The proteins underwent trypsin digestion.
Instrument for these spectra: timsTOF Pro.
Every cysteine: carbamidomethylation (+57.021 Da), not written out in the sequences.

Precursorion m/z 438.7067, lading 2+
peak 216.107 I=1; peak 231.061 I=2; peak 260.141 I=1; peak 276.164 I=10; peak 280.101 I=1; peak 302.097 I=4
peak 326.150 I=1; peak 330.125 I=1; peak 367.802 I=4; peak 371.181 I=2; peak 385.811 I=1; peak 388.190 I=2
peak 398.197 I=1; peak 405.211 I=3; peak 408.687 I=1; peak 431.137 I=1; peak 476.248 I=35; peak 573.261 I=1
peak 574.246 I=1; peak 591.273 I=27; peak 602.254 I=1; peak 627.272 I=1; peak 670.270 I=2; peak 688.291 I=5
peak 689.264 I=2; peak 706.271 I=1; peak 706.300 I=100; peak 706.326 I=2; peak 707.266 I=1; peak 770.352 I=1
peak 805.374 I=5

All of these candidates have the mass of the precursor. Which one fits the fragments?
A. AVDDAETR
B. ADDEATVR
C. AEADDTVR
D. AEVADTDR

A
Series b and y, matched ions: 6 for A, 3 for B, 1 for C and 1 for D.

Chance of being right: 99%
Peak identities:
706.300 y6
476.248 y4
591.273 y5
276.164 y2
688.291 y6-H2O
805.374 y7
302.097 int(DDA)
405.211 y3
231.061 int(DD)
689.264 y6-NH3
573.261 y5-H2O
574.246 y5-NH3